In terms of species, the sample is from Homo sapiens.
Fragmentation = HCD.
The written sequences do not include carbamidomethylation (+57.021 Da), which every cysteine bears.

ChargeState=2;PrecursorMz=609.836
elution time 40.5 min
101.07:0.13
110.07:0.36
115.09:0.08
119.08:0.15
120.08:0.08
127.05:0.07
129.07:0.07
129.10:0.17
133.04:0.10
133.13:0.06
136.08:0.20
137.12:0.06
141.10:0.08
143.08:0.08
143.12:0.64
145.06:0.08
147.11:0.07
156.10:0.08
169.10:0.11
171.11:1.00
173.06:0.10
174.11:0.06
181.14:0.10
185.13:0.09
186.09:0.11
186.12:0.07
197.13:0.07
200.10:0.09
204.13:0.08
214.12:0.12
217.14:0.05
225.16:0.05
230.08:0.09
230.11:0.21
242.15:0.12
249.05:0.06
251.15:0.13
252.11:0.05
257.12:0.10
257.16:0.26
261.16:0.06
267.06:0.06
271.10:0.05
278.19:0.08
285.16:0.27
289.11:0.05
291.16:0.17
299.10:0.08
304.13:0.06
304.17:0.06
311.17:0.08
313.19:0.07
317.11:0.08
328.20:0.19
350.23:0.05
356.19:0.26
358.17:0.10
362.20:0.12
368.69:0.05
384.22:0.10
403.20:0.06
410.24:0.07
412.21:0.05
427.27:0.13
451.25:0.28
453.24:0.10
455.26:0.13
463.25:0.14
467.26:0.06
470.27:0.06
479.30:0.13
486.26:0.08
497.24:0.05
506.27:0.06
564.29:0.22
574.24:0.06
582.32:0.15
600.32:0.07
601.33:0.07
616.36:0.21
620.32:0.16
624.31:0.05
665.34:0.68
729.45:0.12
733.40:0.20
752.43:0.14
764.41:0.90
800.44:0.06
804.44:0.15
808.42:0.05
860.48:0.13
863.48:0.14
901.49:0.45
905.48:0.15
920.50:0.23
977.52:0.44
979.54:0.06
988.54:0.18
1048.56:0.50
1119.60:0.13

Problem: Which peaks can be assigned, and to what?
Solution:
mz,ion
101.07,int. AG-CO
115.09,int. AA-CO
127.05,int. SG-H2O
129.07,int. AG
129.10,y1-H2O
143.08,int. AA
143.12,a2
145.06,int. SG
147.11,y1
171.11,b2
186.09,int. AGG
186.12,y2-H2O
200.10,int. AAG
204.13,y2
214.12,int. GGV
242.15,b3
257.12,int. AAGG
285.16,int. AGGV
291.16,y3
313.19,int. GGVV
328.20,a5
356.19,b5
362.20,y4
427.27,a6
455.26,b6
463.25,y5
564.29,y6
665.34,y7
764.41,y8
863.48,y9
920.50,y10
977.52,y11
1048.56,y12
1119.60,y13

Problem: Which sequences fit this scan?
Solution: {"VAAGGVVTTTASGK": "99%"}

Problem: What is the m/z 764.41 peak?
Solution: It is y8 at m/z 764.41: the last 8 residues (VTTTASGK), charge 1+.

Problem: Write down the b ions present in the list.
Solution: b2, b3, b5 and b6.

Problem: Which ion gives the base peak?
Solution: The signal at m/z 171.11 corresponds to b2, namely the first 2 residues (VA), charge 1+.